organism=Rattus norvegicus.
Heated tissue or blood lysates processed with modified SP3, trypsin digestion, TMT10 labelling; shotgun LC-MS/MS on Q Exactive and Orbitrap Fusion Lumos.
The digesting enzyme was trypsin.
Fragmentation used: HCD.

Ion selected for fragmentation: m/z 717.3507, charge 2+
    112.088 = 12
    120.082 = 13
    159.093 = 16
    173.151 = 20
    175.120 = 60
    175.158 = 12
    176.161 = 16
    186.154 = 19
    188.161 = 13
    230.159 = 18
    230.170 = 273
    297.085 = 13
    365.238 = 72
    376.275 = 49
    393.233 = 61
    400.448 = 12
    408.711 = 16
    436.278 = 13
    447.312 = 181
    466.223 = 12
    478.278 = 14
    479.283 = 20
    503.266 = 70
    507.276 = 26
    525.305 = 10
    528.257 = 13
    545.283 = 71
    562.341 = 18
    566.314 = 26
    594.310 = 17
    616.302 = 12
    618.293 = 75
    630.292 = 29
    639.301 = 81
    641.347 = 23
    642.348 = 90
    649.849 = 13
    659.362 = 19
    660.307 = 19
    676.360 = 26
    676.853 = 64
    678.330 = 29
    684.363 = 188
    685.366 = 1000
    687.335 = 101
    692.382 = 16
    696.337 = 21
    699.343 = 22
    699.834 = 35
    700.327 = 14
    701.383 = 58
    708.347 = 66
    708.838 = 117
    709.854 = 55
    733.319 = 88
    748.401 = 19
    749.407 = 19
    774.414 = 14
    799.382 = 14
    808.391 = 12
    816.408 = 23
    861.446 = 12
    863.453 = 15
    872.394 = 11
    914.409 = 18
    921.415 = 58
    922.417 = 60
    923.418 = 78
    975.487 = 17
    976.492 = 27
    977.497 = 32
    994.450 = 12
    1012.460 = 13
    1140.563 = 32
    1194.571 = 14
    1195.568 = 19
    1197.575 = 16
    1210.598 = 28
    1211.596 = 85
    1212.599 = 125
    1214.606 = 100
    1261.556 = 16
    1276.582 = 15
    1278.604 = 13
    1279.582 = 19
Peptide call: [TMT6plex]-GTDDDRPSWR (firm, 99%)
Modified residues: a TMT 6/10/11-plex tag on the N-terminus
Chemical formula: C57[13C]4H93N18[15N]O21
Calculated monoisotopic mass: 1432.6898 Da
Precursor error: -2.1 ppm
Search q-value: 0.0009
Source protein: Eukaryotic translation initiation factor 3 subunit A (Eif3a, Q1JU68)
Protein positions: 981-990
Precursor neutral mass: 1432.687 Da
Identified fragments:
Imm-R-NH3: 112.088
Imm-W: 159.093
y1: 175.120
tag ion: 230.170
y6++: 408.711
y7++: 466.223
b3: 503.266
y4-NH3: 528.257
y4: 545.283
b4: 618.293
b9++: 630.292
y5-NH3: 684.363
y5: 701.383
prec-H2O++: 708.347
prec-NH3++: 708.838
b5: 733.319
y6-NH3: 799.382
y6: 816.408
b6-NH3: 872.394
y7-NH3: 914.409